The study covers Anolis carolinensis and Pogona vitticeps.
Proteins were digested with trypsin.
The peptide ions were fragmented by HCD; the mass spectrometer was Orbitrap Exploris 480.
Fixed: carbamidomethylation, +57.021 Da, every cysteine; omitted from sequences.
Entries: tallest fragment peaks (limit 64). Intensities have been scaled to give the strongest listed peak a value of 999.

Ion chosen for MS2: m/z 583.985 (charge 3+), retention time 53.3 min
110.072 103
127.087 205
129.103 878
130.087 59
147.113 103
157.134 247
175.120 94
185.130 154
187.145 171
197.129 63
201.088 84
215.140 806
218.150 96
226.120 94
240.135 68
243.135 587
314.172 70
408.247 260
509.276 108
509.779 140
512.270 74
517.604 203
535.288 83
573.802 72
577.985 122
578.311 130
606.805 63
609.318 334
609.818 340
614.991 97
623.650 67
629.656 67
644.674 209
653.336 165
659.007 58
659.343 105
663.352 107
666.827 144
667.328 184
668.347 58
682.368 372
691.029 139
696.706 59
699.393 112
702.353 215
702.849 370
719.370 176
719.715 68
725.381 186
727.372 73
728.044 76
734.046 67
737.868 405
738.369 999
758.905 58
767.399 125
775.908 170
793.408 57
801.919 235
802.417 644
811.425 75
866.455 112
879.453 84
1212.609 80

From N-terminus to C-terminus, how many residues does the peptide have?
Its length is 15 residues.

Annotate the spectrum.
y1 +K: 147.113
y10: 1212.609
y10++: 606.805
y11++ +L: 663.352
y12++ +Q: 727.372
y13++ +P: 775.908
y13+++: 517.604
y14++ +A: 811.425
b13++: 758.905
b14++ +S: 802.417
y1-H2O: 129.103
y1-NH3: 130.087
y13-NH3++: 767.399
b14-H2O++: 793.408
p-H2O+++: 577.985
p-NH3+++: 578.311

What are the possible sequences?
KAPQLSTDQLRMFSK (confidence 99%)